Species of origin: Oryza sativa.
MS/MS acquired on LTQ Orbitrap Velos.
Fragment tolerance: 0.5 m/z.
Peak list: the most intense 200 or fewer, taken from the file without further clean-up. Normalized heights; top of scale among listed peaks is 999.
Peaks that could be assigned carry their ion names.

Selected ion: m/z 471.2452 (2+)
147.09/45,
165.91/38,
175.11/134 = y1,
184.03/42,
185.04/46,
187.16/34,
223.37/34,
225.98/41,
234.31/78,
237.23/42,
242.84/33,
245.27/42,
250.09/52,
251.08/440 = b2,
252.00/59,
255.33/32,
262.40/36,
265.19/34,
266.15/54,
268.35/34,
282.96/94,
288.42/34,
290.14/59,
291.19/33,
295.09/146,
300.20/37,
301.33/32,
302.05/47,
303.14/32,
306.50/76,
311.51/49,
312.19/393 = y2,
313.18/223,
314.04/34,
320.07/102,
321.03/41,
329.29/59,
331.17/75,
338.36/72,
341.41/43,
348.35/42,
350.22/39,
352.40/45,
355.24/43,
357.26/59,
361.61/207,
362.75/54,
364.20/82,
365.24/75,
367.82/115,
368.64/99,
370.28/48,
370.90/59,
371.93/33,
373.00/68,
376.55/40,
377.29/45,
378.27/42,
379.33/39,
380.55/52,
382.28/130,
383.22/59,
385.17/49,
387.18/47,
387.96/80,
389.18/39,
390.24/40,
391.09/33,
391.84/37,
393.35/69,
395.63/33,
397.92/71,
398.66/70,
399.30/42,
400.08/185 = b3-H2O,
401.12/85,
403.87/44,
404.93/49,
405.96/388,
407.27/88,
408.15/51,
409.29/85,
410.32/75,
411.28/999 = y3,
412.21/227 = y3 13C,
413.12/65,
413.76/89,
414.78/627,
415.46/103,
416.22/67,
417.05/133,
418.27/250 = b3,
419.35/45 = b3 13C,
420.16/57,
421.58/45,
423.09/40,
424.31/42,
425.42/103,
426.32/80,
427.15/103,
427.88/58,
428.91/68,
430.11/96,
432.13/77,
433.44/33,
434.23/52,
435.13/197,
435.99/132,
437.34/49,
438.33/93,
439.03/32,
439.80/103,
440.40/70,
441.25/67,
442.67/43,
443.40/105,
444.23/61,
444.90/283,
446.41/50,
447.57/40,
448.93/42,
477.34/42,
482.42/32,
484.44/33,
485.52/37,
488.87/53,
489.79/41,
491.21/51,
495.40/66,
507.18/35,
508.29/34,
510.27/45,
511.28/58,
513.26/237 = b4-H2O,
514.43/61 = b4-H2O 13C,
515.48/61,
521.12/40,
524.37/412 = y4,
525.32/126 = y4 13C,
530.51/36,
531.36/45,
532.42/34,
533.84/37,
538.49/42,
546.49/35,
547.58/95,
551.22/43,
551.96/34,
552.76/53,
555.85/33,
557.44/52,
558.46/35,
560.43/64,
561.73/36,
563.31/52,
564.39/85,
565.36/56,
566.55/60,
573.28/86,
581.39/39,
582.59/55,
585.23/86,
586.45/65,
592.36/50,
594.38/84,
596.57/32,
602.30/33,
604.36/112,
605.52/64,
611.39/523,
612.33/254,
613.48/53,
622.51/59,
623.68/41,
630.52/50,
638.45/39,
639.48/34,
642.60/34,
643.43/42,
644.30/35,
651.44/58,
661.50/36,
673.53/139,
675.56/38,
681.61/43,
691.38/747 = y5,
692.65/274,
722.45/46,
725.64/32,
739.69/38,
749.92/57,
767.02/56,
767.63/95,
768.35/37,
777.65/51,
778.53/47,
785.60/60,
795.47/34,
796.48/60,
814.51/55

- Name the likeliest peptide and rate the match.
    HLS(ph)LVHR, 0.98

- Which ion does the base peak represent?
  m/z 411.28 = y3; the last 3 residues (VHR), charge 1+.

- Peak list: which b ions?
  b2 and b3.